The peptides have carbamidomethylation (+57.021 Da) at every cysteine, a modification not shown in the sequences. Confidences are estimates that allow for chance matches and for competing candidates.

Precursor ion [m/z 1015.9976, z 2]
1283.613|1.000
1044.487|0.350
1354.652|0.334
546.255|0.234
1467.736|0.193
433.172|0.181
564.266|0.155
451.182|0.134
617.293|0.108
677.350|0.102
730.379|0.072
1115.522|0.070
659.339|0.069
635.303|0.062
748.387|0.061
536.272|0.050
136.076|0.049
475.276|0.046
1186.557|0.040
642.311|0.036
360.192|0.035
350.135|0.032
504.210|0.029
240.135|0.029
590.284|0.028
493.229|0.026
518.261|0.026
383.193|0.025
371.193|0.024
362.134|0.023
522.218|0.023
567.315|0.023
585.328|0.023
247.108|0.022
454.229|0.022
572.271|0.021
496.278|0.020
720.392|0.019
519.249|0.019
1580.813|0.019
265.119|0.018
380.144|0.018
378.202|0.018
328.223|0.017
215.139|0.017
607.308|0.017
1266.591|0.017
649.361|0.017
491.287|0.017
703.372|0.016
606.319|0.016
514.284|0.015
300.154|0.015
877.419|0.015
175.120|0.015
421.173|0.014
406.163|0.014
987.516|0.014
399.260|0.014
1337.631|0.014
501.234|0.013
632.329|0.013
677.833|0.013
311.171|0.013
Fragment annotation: immonium Y at 136.076 | y1 at 175.120 | int(TI) at 215.139 | int(APA) at 240.135 | int(YT-H2O) at 247.108 | int(YT) at 265.119 | int(APAA) at 311.171 | int(TII) at 328.223 | b3 at 350.135 | int(YTI-H2O) at 360.192 | int(DYT-H2O) at 362.134 | int(YTI) at 378.202 | int(DYT) at 380.144 | int(TIIA) at 399.260 | b4-H2O at 433.172 | b4 at 451.182 | int(YTII) at 491.287 | int(DYTI) at 493.229 | a5 at 536.272 | b5-H2O at 546.255 | b5 at 564.266 | y5 at 590.284 | y13++ at 642.311 | b6-H2O at 659.339 | b6 at 677.350 | y14++ at 677.833 | a7 at 720.392 | b7-H2O at 730.379 | b7 at 748.387 | b10 at 987.516 | y10 at 1044.487 | y11 at 1115.522 | y12 at 1186.557 | y13-NH3 at 1266.591 | y13 at 1283.613 | y14-NH3 at 1337.631 | y14 at 1354.652 | y15 at 1467.736 | y16 at 1580.813
Suggested sequence: ADYTIIAPAAPGGGWDQTAR
Confidence: 0.99
Share of listed intensity explained: 85% | Bond coverage: 10 of 19 | Measured neutral mass: 2029.981 Da | Specificity: one end was not made by the enzyme | Order not shown by the fragments: A1-Y3, P11-W15, D16-A19

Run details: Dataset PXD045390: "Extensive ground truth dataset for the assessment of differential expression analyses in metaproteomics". The digest was prepared with trypsin. Instrument and fragmentation method: Orbitrap Exploris 480, HCD.